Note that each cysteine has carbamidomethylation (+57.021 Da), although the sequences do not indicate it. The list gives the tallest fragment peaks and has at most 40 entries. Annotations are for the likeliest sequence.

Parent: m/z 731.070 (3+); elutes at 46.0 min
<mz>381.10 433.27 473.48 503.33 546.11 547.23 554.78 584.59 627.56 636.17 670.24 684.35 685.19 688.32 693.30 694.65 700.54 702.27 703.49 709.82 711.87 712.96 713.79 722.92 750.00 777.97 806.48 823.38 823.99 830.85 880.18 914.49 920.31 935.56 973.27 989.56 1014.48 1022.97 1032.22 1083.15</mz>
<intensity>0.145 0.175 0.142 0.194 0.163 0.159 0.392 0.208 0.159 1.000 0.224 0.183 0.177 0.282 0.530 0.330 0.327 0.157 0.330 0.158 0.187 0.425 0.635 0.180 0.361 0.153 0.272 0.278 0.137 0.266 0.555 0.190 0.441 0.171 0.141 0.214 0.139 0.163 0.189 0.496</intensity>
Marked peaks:
mz,ion
433.27,y4
546.11,y5
693.30,y6
806.48,y7
920.31,y8
554.78,b11^2+
750.00,b14^2+
823.38,b15^2+
880.18,b16^2+
1022.97,b19^2+
684.35,b13-H2O^2+
627.56,y11^2+ or b12-H2O^2+
636.17,b12^2+ or y17^3+
Suggested sequence: LGDKRPAAEAVYNLFINATK
Estimated probability: 90%
Competing matches: none
Modified residues: none | Formula: C99H159N27O29 | Monoisotopic mass: 2190.1797 Da | Matched intensity: 42% | Source protein: Tetratricopeptide TPR_2 repeat protein (Amuc_0544, B2UP12) | Position in protein: 609-628

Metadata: The sample was taken from Akkermansia muciniphila ATCC BAA-835. The sample: strain: Muc T (ATCC BAA-835); material: cells; genotype: wild type; medium: basal medium with 0.5% purified mucin; time: 15 h. The sample was digested using trypsin. Acquisition details: instrument LTQ Orbitrap, fragmentation CID. Fragment tolerance: 0.5 m/z.